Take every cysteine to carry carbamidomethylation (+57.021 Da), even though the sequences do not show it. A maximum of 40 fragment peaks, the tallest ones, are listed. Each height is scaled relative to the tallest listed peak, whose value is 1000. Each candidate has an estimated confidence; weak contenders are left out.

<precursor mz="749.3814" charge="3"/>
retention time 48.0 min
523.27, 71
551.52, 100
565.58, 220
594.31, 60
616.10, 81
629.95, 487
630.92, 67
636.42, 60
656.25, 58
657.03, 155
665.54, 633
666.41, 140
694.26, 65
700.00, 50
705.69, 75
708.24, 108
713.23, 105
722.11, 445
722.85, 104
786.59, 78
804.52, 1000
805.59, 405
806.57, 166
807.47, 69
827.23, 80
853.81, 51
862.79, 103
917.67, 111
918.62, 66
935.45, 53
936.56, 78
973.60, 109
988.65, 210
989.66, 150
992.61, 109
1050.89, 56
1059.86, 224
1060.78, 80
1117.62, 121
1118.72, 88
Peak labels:
y8: 804.52
b13(2+): 665.54
b12(2+): 629.95
b14(2+): 722.11
y8+i: 805.59
y10: 988.65
y10+i: 989.66
y9: 917.67
y20-18(2+): 992.61
b14-18(2+): 713.23
y18-18(2+): 862.79
b7: 786.59
y11(2+): 523.27
y9+i: 918.62
b21(2+): 1050.89
Match: DEFLPALSLQSGALD[Dehydrated]GSSESLK (10%) / DEFLPALSLQSGALDGSSE[Dehydrated]SLK (10%) / DEFLPALSLQSGALDGSSES[Dehydrated]LK (5%) / DEFLPALSLQSGALDGS[Dehydrated]SESLK (5%)
These differ only in where the modification sits.

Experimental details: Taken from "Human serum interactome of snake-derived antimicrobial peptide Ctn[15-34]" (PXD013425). Organism(s): Homo sapiens. Protease: trypsin. How were the spectra acquired? On LTQ Orbitrap Velos, using CID. Fragments were measured at unit resolution, so match them within 0.5 m/z.